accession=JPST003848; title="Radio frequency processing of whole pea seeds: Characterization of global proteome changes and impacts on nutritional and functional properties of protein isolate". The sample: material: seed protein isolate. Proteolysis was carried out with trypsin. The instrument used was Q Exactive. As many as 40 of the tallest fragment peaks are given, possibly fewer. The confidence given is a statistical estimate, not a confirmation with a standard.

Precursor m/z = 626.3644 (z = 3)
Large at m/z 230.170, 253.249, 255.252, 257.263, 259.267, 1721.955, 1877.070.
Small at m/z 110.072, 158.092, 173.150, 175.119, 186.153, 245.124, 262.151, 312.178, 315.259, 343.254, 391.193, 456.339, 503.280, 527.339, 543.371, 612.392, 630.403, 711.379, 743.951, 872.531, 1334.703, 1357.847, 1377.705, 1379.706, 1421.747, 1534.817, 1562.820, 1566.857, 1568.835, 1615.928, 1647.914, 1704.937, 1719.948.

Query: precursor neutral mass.
The value is 1876.071 Da, the product of (m/z − 1.00728) and 3.

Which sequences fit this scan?
[+229.1629]-IISSIEQK[+229.1629]EESR
Match confidence: 99%

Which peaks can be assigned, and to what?
158.09,y1-NH3
175.12,y1
230.17,tag ion
245.12,y2-NH3
262.15,y2
315.26,a1
343.25,b1
391.19,y3
456.34,b2
503.28,y6++
543.37,b3
612.39,b4-H2O
630.40,b4
711.38,y10++
743.95,b9++
872.53,b6
1334.70,y9
1357.85,b8
1421.75,y10
1534.82,y11
1615.93,b10
1877.07,precursor